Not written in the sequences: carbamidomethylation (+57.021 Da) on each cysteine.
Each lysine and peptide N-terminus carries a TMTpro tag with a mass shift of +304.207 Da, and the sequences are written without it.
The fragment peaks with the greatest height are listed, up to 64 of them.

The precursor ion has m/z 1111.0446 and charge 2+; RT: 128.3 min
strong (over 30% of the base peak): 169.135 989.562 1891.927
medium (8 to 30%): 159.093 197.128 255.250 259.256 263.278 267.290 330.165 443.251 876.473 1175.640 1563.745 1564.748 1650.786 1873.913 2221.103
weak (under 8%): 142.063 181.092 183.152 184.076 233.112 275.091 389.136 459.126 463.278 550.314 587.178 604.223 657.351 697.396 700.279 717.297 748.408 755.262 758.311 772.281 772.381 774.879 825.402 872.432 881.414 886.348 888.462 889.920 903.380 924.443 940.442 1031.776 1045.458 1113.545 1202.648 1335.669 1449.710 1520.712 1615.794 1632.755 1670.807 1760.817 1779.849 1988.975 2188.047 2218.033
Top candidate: GTSPTQIWCNNSQLPVD
How sure: 0.99
Alternative assignments: n/a
Mods: only the fixed ones | Precursor error: -2.7 ppm | Bond coverage: 13 of 16 | Organism: Cricetulus griseus | Neutral mass: 2220.075 Da | Order not fixed by the main ion series: G1-T2, P4-T5, V16-D17
Fragment annotation: imm. W at 159.09, int. PV-28 at 169.14, int. PV at 197.13, y2 at 233.11, y3 at 330.17, y4 at 443.25, b2 at 463.28, b3 at 550.31, b5 at 748.41, y7 at 772.38, b6 at 876.47, b7 at 989.56, b8 at 1175.64, b9 at 1335.67, b10 at 1449.71, b11 at 1563.75, b11 M+1 at 1564.75, b12-18 at 1632.76, b12 at 1650.79, b13-18 at 1760.82, b14-18 at 1873.91, b14 at 1891.93, b15 at 1988.98

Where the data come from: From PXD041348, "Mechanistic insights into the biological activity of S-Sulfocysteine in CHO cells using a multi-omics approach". Species sampled: Cricetulus griseus. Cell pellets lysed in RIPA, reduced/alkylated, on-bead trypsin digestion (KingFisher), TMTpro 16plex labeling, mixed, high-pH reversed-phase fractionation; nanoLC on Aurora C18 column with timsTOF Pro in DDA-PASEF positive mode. Digested with trypsin. Instrument: timsTOF Pro.